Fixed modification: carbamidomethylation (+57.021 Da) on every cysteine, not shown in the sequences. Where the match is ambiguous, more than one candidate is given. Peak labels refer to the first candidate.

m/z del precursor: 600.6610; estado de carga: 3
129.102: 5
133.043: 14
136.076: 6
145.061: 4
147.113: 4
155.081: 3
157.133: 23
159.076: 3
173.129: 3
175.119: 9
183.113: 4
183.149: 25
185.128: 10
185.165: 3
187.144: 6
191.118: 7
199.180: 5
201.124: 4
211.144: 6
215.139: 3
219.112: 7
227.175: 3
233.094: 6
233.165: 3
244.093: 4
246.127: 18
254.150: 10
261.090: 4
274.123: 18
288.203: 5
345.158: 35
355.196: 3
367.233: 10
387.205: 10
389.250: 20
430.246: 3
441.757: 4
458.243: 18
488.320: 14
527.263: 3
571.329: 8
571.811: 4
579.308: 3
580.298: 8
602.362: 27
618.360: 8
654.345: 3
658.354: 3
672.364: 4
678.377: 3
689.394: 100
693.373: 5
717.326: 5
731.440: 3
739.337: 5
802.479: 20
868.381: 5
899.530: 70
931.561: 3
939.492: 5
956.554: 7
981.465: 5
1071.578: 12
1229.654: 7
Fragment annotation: 175.119 (y1+), 288.203 (y2+), 389.250 (y3+), 488.320 (y4+), 602.362 (y5+), 689.394 (y6+), 802.479 (y7+), 899.530 (y8+), 956.554 (y9+), 1071.578 (y10+), 571.811 (y11++), 1229.654 (y12+), 185.128 (b2+), 345.158 (b3+), 458.243 (b4+), 571.329 (b5+), 658.354 (b6+), 672.364 (y6-NH3+), 441.757 (y8-NH3++), 981.465 (b10-NH3+), 157.133 (a2+), 430.246 (a4+), 155.081 (int. GP), 159.076 (int. SA), 173.129 (int. LS-CO), 183.113 (int. LS-H2O), 183.149 (int. PI-CO), 187.144 (int. TL-CO), 199.180 (int. IL-CO), 201.124 (int. LS), 211.144 (int. PI), 215.139 (int. TL), 227.175 (int. IL), 244.093 (int. AN[Deamidated]G), 246.127 (int. IC-CO), 274.123 (int. IC), 355.196 (int. GPIS), 387.205 (int. ICI), 133.043 (C(cam) immonium)
Sequence: AICILSAN[Deamidated]GPISNVTLR - 99%
Error: +0.0 ppm | Intensity explained: 81% | Bond coverage: 15 of 16 | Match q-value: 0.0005 | Measured neutral mass: 1798.961 Da | Order not shown by the fragments: A1-I2

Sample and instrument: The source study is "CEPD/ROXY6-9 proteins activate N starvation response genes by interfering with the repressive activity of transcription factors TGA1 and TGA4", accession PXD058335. The sample was obtained from Arabidopsis thaliana. Recorded for this sample: strain: Col-0; material: root; treatment: biotin 150 µM, 1 h; extract: streptavidin pull-down of biotinylated proteins. The digesting enzyme was trypsin. What were the spectra measured on? Q Exactive HF. Fragment m/z values are singly charged equivalents where a charge could be assigned, and as recorded otherwise.